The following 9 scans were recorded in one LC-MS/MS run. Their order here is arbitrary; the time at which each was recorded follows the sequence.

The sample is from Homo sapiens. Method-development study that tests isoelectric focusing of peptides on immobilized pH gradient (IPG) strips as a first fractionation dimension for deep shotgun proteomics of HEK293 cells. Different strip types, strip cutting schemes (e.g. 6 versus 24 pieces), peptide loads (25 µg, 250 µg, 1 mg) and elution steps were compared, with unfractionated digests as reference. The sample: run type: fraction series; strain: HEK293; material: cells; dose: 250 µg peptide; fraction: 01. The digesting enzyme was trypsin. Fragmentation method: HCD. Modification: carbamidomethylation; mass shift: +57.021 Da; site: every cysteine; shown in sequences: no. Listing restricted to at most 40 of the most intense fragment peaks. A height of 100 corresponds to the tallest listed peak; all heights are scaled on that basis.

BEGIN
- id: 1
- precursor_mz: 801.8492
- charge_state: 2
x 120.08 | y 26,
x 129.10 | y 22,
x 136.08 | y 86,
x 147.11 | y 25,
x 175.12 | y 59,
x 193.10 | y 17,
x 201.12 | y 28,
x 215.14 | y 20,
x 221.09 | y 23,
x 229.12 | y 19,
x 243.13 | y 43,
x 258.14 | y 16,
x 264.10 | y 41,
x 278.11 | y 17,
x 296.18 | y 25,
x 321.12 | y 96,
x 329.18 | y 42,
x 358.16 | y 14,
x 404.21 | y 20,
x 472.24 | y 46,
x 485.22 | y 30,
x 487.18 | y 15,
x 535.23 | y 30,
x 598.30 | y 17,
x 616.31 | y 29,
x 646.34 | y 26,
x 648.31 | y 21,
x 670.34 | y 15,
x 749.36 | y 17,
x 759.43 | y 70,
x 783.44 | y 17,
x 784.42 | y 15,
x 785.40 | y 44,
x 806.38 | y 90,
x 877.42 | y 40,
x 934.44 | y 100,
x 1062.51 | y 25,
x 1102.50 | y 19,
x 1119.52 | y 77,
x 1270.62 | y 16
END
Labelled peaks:
- y9, 934.44
- b3, 321.12
- y7, 806.38
- Y immonium, 136.08
- y11, 1119.52
- y1, 175.12
- internal TLN, 329.18
- b2, 264.10
- y8, 877.42
- y4, 535.23
- y10, 1062.51
- internal YG, 221.09
- y5, 648.31
- internal TL, 215.14
- internal GYG, 278.11
- y6, 749.36
- internal YG-CO, 193.10
Suggested sequence: [+43.0058]-GYGYGQGAGTLNMDR (almost certain, 99%)
Elution time: 103.8 minutes

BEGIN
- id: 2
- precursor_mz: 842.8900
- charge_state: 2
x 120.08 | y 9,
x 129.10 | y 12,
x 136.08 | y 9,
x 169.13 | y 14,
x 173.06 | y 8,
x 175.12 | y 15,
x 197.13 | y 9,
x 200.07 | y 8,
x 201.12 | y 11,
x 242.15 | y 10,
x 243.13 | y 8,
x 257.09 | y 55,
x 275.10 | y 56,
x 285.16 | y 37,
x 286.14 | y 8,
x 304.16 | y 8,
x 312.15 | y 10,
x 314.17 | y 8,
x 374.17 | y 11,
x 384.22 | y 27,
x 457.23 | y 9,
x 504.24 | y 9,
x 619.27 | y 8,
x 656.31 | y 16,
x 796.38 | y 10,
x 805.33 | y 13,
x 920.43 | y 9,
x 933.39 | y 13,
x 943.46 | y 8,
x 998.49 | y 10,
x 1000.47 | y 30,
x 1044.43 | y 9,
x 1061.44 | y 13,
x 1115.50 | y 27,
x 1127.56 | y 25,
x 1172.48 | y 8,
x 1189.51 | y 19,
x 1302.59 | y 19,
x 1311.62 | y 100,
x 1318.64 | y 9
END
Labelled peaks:
- y11, 1311.62
- b3, 275.10
- b3-H2O, 257.09
- y8, 1000.47
- y9, 1115.50
- y11(2+), 656.31
- y1, 175.12
- internal VP-CO, 169.13
- b4, 374.17
- y6, 796.38
- internal PVD, 312.15
- F immonium, 120.08
- Y immonium, 136.08
- internal VP, 197.13
- b2-H2O, 200.07
- y7, 943.46
- internal DG, 173.06
Suggested sequence: [+43.0058]-SSGVPVDGFYTEEVR (almost certain, 99%)
Elution time: 134.8 minutes

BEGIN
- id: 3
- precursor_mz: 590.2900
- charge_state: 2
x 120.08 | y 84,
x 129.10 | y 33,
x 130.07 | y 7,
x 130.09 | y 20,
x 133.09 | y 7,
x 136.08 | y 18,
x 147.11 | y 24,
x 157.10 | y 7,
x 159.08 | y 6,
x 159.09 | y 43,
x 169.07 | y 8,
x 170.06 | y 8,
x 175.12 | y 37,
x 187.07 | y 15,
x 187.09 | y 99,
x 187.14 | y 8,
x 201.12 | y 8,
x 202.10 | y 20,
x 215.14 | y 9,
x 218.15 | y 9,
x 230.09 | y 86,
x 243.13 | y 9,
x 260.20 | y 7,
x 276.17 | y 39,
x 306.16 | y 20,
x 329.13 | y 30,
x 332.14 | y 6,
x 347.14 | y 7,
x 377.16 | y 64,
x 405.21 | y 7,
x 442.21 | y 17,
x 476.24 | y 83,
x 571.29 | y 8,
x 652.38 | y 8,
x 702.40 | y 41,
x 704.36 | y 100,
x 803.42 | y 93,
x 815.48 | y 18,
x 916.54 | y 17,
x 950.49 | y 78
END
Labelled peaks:
- y6, 704.36
- y7, 803.42
- b1, 230.09
- F immonium, 120.08
- y4, 476.24
- y8, 950.49
- b2, 377.16
- W immonium, 159.09
- y2, 276.17
- y1, 175.12
- a1, 202.10
- internal DA, 187.07
- y3, 405.21
- internal DA-CO, 159.08
Suggested sequence: [+43.0058]-WFVLDAETR (almost certain, 99%)
Elution time: 189.1 minutes

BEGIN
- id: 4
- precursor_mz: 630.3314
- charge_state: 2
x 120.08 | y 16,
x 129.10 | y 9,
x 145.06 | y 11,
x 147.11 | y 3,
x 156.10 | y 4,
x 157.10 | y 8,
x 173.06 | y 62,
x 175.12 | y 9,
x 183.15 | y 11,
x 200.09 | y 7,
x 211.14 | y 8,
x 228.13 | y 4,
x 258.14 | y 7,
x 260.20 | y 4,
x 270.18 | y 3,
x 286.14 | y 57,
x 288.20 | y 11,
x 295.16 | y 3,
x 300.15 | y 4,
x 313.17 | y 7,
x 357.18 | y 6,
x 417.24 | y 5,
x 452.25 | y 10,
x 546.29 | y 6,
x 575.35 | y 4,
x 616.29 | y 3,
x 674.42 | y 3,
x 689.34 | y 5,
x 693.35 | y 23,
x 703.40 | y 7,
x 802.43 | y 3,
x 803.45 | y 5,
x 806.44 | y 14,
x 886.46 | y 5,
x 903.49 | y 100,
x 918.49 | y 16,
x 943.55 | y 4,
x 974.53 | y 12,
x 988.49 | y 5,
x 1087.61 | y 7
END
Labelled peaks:
- y7, 903.49
- b1, 173.06
- b2, 286.14
- y5, 693.35
- F immonium, 120.08
- y6, 806.44
- y8, 974.53
- y2, 288.20
- internal PL-CO, 183.15
- a1, 145.06
- y7(2+), 452.25
- y1, 175.12
- internal PL, 211.14
- a2, 258.14
- y9, 1087.61
- y4, 546.29
- b3, 357.18
- y3, 417.24
- y7-NH3, 886.46
- internal PLFEE, 616.29
Suggested sequence: [+43.0058]-ELAPLFEELR (almost certain, 99%)
Elution time: 200.9 minutes

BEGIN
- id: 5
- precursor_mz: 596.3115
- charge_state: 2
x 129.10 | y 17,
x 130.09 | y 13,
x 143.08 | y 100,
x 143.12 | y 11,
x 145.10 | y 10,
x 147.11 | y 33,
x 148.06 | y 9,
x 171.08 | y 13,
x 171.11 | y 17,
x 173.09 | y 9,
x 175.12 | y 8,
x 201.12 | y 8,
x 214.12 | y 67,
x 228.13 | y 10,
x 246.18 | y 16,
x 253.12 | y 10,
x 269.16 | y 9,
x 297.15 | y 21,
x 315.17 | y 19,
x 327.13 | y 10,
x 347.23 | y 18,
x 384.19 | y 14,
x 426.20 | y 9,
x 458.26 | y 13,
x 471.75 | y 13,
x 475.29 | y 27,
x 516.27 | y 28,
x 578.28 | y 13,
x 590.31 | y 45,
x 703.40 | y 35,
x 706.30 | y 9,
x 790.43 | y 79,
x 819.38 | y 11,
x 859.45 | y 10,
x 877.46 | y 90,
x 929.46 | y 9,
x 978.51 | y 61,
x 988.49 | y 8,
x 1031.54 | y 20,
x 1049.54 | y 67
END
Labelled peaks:
- b1, 143.08
- y8, 877.46
- y7, 790.43
- y10, 1049.54
- b2, 214.12
- y9, 978.51
- y5, 590.31
- y6, 703.40
- y1, 147.11
- y10-H2O(2+), 516.27
- y4, 475.29
- b3-H2O, 297.15
- y10-H2O, 1031.54
- b3, 315.17
- y3, 347.23
- y1-H2O, 129.10
- y2, 246.18
- b4-H2O, 384.19
- y1-NH3, 130.09
- y8-H2O, 859.45
- internal AT-CO, 145.10
- internal AT, 173.09
- internal SL, 201.12
Suggested sequence: [+43.0058]-VATSSLDQTVK (almost certain, 99%)
Elution time: 90.6 minutes

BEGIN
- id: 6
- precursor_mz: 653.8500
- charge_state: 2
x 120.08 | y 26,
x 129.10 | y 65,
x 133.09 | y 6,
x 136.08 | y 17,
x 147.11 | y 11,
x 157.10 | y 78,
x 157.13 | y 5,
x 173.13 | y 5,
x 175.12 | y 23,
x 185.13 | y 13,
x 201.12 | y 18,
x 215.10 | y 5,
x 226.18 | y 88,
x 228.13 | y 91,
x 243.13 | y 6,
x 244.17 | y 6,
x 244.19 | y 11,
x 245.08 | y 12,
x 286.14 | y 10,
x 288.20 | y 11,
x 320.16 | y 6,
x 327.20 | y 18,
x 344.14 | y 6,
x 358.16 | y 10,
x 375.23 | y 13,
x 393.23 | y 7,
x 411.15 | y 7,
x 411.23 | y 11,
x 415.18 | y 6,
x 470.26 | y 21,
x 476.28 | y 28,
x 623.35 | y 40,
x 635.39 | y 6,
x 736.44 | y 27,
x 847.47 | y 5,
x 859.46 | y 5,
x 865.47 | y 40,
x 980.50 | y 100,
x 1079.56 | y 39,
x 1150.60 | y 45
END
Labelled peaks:
- y8, 980.50
- b2, 228.13
- b1, 157.10
- a1, 129.10
- y10, 1150.60
- y7, 865.47
- y5, 623.35
- y9, 1079.56
- y4, 476.28
- y6, 736.44
- F immonium, 120.08
- y1, 175.12
- internal SL, 201.12
- b3, 327.20
- y3, 375.23
- internal DE, 245.08
- y2, 288.20
- internal DEL, 358.16
- internal AVD, 286.14
- internal VDE, 344.14
- internal AVDE, 415.18
- internal EL, 243.13
- y7-H2O, 847.47
- internal SL-CO, 173.13
- internal VD, 215.10
Suggested sequence: [+43.0058]-IAVDELFTSLR (almost certain, 99%)
Elution time: 203.9 minutes

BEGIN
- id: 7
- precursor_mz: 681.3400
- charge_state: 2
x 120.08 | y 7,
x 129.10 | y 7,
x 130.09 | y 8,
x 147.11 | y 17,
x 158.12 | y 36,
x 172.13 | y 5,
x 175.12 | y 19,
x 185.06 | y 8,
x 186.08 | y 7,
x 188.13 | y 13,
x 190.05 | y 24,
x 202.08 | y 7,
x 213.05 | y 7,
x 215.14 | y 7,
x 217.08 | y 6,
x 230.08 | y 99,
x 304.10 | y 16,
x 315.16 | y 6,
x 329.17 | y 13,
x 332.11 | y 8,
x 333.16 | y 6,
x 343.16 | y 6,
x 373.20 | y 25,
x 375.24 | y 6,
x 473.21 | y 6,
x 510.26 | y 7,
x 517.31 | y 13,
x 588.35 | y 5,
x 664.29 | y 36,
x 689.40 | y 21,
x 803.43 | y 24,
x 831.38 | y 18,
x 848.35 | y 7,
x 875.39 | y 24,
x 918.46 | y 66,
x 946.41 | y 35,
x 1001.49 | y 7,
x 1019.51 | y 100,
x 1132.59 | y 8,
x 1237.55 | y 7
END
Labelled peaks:
- y10, 1019.51
- b2, 230.08
- y9, 918.46
- y8, 803.43
- y7, 689.40
- y1, 175.12
- y5, 517.31
- y11, 1132.59
- internal IT, 215.14
- y10(2+), 510.26
- a2, 202.08
- b2-NH3, 213.05
- y3, 375.24
- internal TN[+0.9840], 217.08
- a3, 315.16
- b3, 343.16
- y6, 588.35
Suggested sequence: DNITN[+0.9840]NTAAATVR (highly likely, 90%)
Elution time: 51.7 minutes

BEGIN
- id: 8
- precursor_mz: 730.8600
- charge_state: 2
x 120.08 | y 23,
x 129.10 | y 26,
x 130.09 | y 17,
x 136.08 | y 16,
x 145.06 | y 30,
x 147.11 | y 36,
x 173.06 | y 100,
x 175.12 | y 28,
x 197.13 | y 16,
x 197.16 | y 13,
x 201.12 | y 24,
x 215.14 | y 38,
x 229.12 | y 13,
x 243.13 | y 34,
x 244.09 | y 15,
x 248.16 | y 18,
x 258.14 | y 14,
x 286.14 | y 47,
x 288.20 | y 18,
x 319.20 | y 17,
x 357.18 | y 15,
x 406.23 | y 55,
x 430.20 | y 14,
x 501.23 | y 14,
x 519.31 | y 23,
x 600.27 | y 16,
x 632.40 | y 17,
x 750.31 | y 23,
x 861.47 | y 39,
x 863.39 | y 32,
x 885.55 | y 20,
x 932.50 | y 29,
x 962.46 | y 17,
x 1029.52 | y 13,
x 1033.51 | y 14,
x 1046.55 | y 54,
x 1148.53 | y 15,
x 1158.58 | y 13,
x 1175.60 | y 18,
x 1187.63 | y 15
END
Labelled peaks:
- b1, 173.06
- y4, 406.23
- y10, 1046.55
- b2, 286.14
- y8, 861.47
- internal LE-CO, 215.14
- y1, 147.11
- internal LE, 243.13
- a1, 145.06
- y9, 932.50
- y1-H2O, 129.10
- internal LS, 201.12
- y5, 519.31
- y11, 1175.60
- y2, 248.16
- y6, 632.40
- y3, 319.20
- y1-NH3, 130.09
- b5, 600.27
- internal EN, 244.09
- internal LEN, 357.18
- a2, 258.14
- internal DL, 229.12
- y10-NH3, 1029.52
Suggested sequence: [+43.0058]-ELENANDLLSATK (almost certain, 99%)
Elution time: 141.7 minutes

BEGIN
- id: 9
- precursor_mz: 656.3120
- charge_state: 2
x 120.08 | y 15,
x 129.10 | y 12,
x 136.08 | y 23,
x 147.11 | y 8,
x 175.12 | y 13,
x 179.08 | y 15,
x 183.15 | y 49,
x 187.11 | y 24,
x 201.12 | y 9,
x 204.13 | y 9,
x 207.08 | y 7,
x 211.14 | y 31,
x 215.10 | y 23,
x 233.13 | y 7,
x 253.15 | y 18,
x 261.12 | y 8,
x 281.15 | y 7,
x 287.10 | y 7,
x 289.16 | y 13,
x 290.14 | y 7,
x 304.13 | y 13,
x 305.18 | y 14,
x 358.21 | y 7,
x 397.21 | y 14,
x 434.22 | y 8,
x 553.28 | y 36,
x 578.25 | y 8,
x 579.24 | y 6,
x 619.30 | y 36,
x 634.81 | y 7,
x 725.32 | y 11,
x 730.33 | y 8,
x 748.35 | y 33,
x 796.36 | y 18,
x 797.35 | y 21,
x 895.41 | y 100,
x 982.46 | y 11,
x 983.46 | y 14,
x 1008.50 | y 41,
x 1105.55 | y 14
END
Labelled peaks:
- y8, 895.41
- internal PL-CO, 183.15
- y9, 1008.50
- y10(2+), 553.28
- y6, 619.30
- y7, 748.35
- internal PL, 211.14
- y2-NH3, 187.11
- Y immonium, 136.08
- a1, 179.08
- F immonium, 120.08
- y3, 305.18
- y10, 1105.55
- b2, 304.13
- y1-H2O, 129.10
- y2, 204.13
- y4, 434.22
- y1, 147.11
- y7-H2O, 730.33
- internal PLF, 358.21
- b1, 207.08
Suggested sequence: [+43.0058]-YPLFEGQETGK (almost certain, 99%)
Elution time: 130.1 minutes